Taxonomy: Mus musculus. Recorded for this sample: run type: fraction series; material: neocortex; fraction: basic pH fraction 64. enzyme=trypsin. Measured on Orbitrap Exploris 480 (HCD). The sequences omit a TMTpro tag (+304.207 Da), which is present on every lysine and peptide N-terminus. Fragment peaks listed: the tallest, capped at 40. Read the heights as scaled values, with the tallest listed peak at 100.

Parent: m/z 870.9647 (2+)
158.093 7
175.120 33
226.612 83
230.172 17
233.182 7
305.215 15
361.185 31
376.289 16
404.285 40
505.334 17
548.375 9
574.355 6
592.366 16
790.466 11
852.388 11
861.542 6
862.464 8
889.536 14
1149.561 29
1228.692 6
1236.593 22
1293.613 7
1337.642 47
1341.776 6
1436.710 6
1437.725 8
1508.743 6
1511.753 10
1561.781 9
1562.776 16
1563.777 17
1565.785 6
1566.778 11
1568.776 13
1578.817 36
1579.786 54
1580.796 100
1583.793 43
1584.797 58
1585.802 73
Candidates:
* VTSPTVFSQEGER (confidence 99%)
Formula: C69[13C]7H122N18[15N]2O26; Error: +7.7 ppm; Cleavages seen: 7 of 12; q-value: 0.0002; Measured neutral mass: 1739.915 Da; Residues the ladder does not order: P4-T5, F7-E10, G11-E12
Marked peaks:
| m/z | ion |
|---|---|
| 175.120 | y(1) |
| 361.185 | y(3) |
| 852.388 | y(7) |
| 1149.561 | y(10) |
| 1236.593 | y(11) |
| 1337.642 | y(12) |
| 404.285 | b(1) |
| 505.334 | b(2) |
| 592.366 | b(3) |
| 790.466 | b(5) |
| 889.536 | b(6) |
| 158.093 | y(1)-NH3 |
| 574.355 | b(3)-H2O |
| 376.289 | a(1) |
| 861.542 | a(6) |
| 305.215 | whole tag |